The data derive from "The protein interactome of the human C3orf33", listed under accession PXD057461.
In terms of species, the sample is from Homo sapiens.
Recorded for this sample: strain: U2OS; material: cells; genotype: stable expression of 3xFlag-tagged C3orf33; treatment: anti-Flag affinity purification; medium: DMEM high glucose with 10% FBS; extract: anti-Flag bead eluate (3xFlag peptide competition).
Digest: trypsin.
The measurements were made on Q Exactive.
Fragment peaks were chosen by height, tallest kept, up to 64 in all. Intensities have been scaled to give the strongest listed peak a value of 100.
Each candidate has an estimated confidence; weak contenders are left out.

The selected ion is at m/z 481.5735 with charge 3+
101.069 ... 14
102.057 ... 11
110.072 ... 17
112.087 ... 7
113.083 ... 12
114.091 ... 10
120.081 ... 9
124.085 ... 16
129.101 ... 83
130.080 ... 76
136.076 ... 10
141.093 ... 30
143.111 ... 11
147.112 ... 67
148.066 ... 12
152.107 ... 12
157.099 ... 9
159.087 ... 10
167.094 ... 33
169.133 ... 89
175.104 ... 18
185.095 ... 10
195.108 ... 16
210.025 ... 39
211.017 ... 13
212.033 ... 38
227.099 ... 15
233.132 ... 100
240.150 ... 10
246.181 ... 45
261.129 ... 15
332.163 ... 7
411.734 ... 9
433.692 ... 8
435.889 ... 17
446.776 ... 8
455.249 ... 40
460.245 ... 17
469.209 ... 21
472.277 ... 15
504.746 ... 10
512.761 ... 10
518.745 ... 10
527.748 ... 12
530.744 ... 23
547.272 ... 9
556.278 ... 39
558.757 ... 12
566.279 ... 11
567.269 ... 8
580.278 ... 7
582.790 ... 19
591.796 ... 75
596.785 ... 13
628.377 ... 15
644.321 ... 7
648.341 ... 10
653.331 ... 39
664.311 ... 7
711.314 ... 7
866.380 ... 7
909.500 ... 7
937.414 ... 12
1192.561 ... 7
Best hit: M[+15.9949]IASDSH[+57.0215]RPEVK [90%]
Molecular formula: C59H99N19O21S
Monoisotopic mass: 1441.6984 Da
Intensity explained: 43%
Backbone bonds with an ion: 10 of 11
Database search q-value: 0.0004
From protein: Bcl-2-associated transcription factor 1 (BCLAF1, Q9NYF8)
Protein positions: 537-548
Measured neutral mass: 1441.699 Da
Order taken from the database: P9-E10
Ion assignments:
101.069 ... 14 = unknown
102.057 ... 11 = unknown
110.072 ... 17 = imm. H
112.087 ... 7 = imm. R-17
113.083 ... 12 = unknown
114.091 ... 10 = unknown
120.081 ... 9 = unknown
124.085 ... 16 = unknown
129.101 ... 83 = y1-18
130.080 ... 76 = unknown
136.076 ... 10 = unknown
141.093 ... 30 = unknown
143.111 ... 11 = unknown
147.112 ... 67 = y1
148.066 ... 12 = unknown
152.107 ... 12 = unknown
157.099 ... 9 = unknown
159.087 ... 10 = unknown
167.094 ... 33 = unknown
169.133 ... 89 = unknown
175.104 ... 18 = unknown
185.095 ... 10 = unknown
195.108 ... 16 = unknown
210.025 ... 39 = unknown
211.017 ... 13 = unknown
212.033 ... 38 = unknown
227.099 ... 15 = unknown
233.132 ... 100 = a2
240.150 ... 10 = unknown
246.181 ... 45 = y2
261.129 ... 15 = b2
332.163 ... 7 = b3
411.734 ... 9 = y6^2+
433.692 ... 8 = unknown
435.889 ... 17 = unknown
446.776 ... 8 = unknown
455.249 ... 40 = y7^2+
460.245 ... 17 = unknown
469.209 ... 21 = unknown
472.277 ... 15 = y4
504.746 ... 10 = unknown
512.761 ... 10 = y8^2+
518.745 ... 10 = unknown
527.748 ... 12 = unknown
530.744 ... 23 = unknown
547.272 ... 9 = y9-18^2+
556.278 ... 39 = y9^2+
558.757 ... 12 = unknown
566.279 ... 11 = unknown
567.269 ... 8 = unknown
580.278 ... 7 = unknown
582.790 ... 19 = y10-18^2+
591.796 ... 75 = y10^2+
596.785 ... 13 = unknown
628.377 ... 15 = y5
644.321 ... 7 = unknown
648.341 ... 10 = y11^2+
653.331 ... 39 = unknown
664.311 ... 7 = unknown
711.314 ... 7 = unknown
866.380 ... 7 = unknown
909.500 ... 7 = y7
937.414 ... 12 = unknown
1192.561 ... 7 = unknown